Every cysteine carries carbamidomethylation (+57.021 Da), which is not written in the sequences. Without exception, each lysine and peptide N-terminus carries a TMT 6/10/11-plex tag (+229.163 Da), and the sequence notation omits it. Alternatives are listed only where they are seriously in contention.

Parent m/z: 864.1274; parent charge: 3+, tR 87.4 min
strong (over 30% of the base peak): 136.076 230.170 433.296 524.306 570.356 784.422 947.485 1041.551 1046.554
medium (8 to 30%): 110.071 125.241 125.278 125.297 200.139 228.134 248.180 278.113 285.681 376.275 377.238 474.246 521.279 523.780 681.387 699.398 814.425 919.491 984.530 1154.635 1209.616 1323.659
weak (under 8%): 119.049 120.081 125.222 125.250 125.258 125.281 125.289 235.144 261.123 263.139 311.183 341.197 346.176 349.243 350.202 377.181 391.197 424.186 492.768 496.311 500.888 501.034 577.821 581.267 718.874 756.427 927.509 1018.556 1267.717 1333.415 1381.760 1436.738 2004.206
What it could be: {"FFPYYVYNIIGGLDEHGK": "99%"}
Error: -2.7 ppm
Bond coverage: 16 of 17
From protein: Proteasome subunit beta (psmb1, A0ABA3I1L8)
Protein positions: 125-142
Taxon: Gadus morhua
Precursor neutral mass: 2589.360 Da
Order not fixed by the main ion series: P3-Y4
Fragment matches:
376.275	y1
433.296	y2
570.356	y3
285.681	y3++
699.398	y4
350.202	y4++
814.425	y5
927.509	y6
984.530	y7
492.768	y7++
1041.551	y8
521.279	y8++
1154.635	y9
577.821	y9++
1267.717	y10
1381.760	y11
377.238	b1
524.306	b2
784.422	b4
947.485	b5
1046.554	b6
1209.616	b7
1323.659	b8
1436.738	b9
681.387	y4-H2O
341.197	y4-H2O++
349.243	a1
496.311	a2
756.427	a4
919.491	a5
1018.556	a6
200.139	int(NI-CO)
228.134	int(NI)
235.144	int(YV-CO)
261.123	int(PY)
263.139	int(YV)
278.113	int(YN)
377.181	int(VYN)
391.197	int(YNI)
424.186	int(PYY)
110.071	H immonium
120.081	F immonium
136.076	Y immonium
230.170	tag ion

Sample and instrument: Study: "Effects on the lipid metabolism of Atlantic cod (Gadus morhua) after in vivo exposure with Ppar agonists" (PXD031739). The sample comes from Gadus morhua. enzyme=trypsin. Peptides were fragmented with HCD and the spectra were recorded on Q Exactive.